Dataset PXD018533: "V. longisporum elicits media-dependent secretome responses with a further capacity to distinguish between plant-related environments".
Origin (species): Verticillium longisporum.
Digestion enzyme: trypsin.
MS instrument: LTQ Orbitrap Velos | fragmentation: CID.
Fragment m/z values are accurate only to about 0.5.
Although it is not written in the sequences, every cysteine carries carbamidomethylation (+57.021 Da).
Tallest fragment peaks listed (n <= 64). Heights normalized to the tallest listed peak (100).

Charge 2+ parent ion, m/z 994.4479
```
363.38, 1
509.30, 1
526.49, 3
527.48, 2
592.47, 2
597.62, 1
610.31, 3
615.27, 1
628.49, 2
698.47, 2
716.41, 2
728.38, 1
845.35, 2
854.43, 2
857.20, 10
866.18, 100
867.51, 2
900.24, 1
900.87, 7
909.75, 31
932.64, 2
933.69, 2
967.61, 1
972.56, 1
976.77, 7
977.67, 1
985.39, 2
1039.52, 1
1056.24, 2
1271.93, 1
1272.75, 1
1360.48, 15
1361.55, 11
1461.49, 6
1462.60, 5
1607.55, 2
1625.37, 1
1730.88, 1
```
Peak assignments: 526.49 -> y4, 610.31 -> b7-H2O, 698.47 -> y6, 854.43 -> b9, 857.20 -> y16-H2O++, 866.18 -> y16++, 909.75 -> y17++, 932.64 -> y8, 933.69 -> y8 M+1, 1360.48 -> y12, 1361.55 -> y12 M+1, 1461.49 -> y13, 1607.55 -> b16-H2O
Proposed sequence: GLSPGDTPEMASFTAYTDK - 0.99
Monoisotopic mass: 1986.8881 Da
Intensity explained: 79%
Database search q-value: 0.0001
Observed mass: 1986.881 Da